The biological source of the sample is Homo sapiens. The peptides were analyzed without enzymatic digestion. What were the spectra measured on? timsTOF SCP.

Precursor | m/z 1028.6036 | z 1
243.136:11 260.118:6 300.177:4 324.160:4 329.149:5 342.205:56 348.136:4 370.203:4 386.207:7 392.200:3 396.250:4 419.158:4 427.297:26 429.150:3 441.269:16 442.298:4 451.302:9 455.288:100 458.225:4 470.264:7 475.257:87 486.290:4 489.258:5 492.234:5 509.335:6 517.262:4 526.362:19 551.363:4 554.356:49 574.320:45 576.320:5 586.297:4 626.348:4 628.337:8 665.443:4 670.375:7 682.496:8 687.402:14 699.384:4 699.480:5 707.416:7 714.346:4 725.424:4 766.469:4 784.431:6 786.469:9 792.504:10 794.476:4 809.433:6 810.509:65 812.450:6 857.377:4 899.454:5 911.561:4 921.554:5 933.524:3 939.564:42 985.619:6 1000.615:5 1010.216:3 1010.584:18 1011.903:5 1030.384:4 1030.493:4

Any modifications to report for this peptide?
Nope.

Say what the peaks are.
475.26 [y4] | 574.32 [y5] | 687.40 [y6] | 786.47 [y7] | 243.14 [b2] | 342.21 [b3] | 455.29 [b4] | 554.36 [b5] | 810.51 [b7] | 939.56 [b8] | 329.15 [y3-H2O] | 458.23 [y4-NH3] | 670.38 [y6-NH3] | 665.44 [b6-NH3] | 792.50 [b7-H2O] | 921.55 [b8-H2O] | 427.30 [a4] | 526.36 [a5] | 911.56 [a8] | 1010.58 [precursor-H2O] | 386.21 [internal-KQE] | 441.27 [internal-EVLV]

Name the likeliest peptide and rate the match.
LEVLVKQEA
Est. probability: 99%